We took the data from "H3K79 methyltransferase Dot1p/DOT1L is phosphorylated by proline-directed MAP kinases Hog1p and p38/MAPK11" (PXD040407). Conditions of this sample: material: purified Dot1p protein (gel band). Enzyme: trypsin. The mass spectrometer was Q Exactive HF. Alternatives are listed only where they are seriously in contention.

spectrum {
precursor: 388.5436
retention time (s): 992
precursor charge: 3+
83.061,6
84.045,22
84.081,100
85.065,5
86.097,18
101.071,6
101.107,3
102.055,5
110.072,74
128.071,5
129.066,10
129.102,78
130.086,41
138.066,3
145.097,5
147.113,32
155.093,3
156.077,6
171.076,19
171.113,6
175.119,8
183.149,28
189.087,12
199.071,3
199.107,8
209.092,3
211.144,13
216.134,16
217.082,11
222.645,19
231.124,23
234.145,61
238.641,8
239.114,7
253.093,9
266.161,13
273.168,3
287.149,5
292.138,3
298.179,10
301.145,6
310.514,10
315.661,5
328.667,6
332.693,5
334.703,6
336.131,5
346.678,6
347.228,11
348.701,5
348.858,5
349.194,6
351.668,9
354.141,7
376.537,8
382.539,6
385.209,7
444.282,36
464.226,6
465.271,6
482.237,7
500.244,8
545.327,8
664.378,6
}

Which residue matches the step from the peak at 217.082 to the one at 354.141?
Delta = 137.059; match: histidine (H) (residue mass 137.059).

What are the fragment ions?
147.113	y1 +K
234.145	y2 +S
347.228	y3 +I
444.282	y4 +P
222.645	y4^2
545.327	y5 +T
273.168	y5^2
217.082	b2 +TN(+0.98)
354.141	b3 +H
482.237	b4 +K
129.102	y1-H2O
130.086	y1-NH3
216.134	y2-H2O
664.378	y6-H2O
332.693	y6-H2O^2
465.271	y8-H2O^2
199.071	b2-H2O
336.131	b3-H2O
464.226	b4-H2O
301.145	b5-H2O^2
351.668	b6-H2O^2
189.087	a2
382.539	p-H2O^3
171.113	int. TP-CO
183.149	int. PI-CO
199.107	int. TP
211.144	int. PI
239.114	int. HT
253.093	int. N(+0.98)H
266.161	int. HK
298.179	int. PIS
84.081	imm K-NH3
86.097	imm L/I
101.107	imm K
110.072	imm H

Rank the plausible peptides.
TN(+0.98)HKHTPISK (98%)

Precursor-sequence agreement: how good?
Against the calculated m/z of 388.5438, the error is -0.4 ppm.

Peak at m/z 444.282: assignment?
The peak at m/z 444.282 is y4: the last 4 residues (PISK), charge 1+.

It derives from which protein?
Histone-lysine N-methyltransferase, H3 lysine-79 specific (DOT1, Q04089), residues 140 to 149.

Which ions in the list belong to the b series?
b2, b3 and b4.